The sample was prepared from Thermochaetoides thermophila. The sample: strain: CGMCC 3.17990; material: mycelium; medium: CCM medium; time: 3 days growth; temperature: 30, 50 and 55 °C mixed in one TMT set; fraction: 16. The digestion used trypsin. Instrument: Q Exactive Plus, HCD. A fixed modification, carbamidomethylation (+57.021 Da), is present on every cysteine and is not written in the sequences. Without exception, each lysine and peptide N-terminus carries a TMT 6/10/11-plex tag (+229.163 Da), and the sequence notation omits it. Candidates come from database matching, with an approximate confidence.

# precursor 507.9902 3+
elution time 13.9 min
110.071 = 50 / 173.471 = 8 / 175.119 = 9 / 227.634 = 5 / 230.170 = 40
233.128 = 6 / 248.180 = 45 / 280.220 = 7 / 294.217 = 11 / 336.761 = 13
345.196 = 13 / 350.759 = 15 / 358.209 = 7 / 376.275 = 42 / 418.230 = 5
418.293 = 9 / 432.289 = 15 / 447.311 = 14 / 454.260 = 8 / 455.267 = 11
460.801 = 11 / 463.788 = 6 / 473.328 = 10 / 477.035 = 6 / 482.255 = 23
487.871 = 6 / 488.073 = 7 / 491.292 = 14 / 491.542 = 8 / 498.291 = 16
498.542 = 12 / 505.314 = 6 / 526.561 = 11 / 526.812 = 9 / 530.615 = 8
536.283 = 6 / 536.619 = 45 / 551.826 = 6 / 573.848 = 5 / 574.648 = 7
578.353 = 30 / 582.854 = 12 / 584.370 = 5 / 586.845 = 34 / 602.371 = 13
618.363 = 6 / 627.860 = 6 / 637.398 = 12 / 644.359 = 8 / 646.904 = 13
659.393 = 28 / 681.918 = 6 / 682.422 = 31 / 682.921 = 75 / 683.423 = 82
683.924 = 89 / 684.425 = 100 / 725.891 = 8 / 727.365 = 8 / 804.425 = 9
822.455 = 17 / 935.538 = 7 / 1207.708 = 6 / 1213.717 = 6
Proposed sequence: KIYGPEK (confidence 99%)
Formula: C63[13C]12H123N12[15N]3O17; Monoisotopic mass: 1520.9535 Da; Error: -3.1 ppm; Bonds covered: 6 of 6; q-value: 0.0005; Species: Chaetomium thermophilum; Residues whose order the peaks leave open: none
Ion assignments:
376.275,y1
505.314,y2
602.371,y3
659.393,y4
822.455,y5
935.538,y6
294.217,b1++
350.759,b2++
432.289,b3++
460.801,b4++
573.848,b6++
230.170,cleaved tag